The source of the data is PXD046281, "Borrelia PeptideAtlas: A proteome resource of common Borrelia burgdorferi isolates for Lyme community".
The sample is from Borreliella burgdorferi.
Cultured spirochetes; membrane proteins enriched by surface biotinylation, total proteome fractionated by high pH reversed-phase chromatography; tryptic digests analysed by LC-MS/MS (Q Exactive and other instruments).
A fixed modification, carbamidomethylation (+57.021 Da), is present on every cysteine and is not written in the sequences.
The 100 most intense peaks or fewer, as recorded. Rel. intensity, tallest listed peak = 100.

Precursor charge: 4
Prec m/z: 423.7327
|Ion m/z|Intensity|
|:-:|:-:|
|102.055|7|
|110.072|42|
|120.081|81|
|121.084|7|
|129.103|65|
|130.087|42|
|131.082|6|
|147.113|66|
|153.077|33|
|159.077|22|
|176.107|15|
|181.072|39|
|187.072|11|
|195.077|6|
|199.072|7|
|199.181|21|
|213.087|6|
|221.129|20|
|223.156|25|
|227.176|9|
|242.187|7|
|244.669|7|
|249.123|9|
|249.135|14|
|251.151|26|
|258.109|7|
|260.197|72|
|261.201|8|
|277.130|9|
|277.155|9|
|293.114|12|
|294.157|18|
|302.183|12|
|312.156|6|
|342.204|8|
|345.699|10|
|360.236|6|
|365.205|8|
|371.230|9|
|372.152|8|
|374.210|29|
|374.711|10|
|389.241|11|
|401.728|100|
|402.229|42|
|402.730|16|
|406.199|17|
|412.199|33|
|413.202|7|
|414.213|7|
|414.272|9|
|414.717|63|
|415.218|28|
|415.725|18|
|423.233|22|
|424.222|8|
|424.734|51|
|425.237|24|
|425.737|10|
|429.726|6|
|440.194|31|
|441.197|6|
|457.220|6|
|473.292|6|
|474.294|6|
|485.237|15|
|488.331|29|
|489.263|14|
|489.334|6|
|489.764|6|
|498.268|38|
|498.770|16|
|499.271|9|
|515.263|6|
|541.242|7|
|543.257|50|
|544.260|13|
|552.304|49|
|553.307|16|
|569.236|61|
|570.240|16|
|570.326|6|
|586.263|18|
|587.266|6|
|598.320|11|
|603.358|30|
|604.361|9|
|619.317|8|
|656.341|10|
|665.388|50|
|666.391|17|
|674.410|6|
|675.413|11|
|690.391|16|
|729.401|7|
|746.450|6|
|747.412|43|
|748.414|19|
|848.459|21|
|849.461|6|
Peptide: LIDAAGGVFTGSN[+0.9840]GKRK (0.99)
Modified residues: deamidation on N13
Formula: C73H122N22O24
Calculated mass: 1690.9002 Da
Error: +0.9 ppm
Observed mass: 1690.902 Da
Annotated peaks: 120.08 imm(F), 121.08 imm(F) M+1, 129.10 y1-H2O, 130.09 y1-NH3, 147.11 y1, 199.18 a2, 227.18 b2, 244.67 y4++, 258.11 internal DAA, 302.18 y5++, 342.20 b3, 345.70 y6++, 365.21 y7-H2O++, 374.21 y7++, 374.71 y7++ M+1, 488.33 y4, 489.33 y4 M+1, 498.27 y9++, 498.77 y9++ M+1, 499.27 y9++ M+2, 570.33 a7, 598.32 b7, 603.36 y5, 604.36 y5 M+1, 690.39 y6, 729.40 y7-H2O, 747.41 y7, 748.41 y7 M+1, 848.46 y8, 849.46 y8 M+1